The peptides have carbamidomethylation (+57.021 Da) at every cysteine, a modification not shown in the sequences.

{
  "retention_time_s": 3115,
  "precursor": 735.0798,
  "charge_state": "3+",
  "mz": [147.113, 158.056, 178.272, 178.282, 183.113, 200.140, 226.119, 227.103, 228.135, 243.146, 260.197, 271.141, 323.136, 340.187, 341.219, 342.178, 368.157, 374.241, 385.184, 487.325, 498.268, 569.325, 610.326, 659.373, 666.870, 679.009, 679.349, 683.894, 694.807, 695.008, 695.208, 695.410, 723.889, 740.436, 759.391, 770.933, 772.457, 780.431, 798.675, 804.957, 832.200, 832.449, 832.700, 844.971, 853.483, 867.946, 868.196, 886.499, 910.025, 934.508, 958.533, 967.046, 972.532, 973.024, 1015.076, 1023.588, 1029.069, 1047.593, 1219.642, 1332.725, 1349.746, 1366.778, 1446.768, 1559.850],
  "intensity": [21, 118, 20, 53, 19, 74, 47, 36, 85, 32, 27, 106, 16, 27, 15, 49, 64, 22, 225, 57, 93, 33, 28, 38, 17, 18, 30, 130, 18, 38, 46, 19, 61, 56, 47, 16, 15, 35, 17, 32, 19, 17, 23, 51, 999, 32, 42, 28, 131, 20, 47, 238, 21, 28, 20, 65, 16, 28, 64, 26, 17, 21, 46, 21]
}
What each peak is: 147.113 (y1), 158.056 (b1), 200.140 (internal IN-CO), 227.103 (internal PE), 228.135 (internal IN), 243.146 (a2), 260.197 (y2), 271.141 (b2), 340.187 (internal LPE), 341.219 (internal INL), 342.178 (internal NIN), 368.157 (b3-NH3), 374.241 (y3), 385.184 (b3), 487.325 (y4), 498.268 (b4), 659.373 (y6), 683.894 (y12^2), 740.436 (y13^2), 772.457 (y7), 804.957 (y14^2), 844.971 (y15-NH3^2), 853.483 (y15^2), 886.499 (y8), 910.025 (y16^2), 934.508 (b8), 958.533 (y17-NH3^2), 967.046 (y17^2), 1015.076 (y18-NH3^2), 1023.588 (y18^2), 1029.069 (b18^2), 1349.746 (y12-NH3), 1366.778 (y12)
Proposed peptides: {"[Carbamyl]-NINLPEIPRNINIGDLNIK": "highly likely, 90%"}
Modified residues: carbamylation on the N-terminus | Mass error: +2.5 ppm | Cleavages seen: 15 of 18 | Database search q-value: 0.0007

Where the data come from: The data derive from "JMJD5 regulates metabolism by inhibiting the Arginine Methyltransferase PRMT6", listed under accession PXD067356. The study's record names Homo sapiens and Mus musculus. Experimental condition: genotype: JMJD5 catalytically dead mutant. enzyme=trypsin. The measurements used Orbitrap Fusion Lumos as the mass spectrometer and HCD for fragmentation.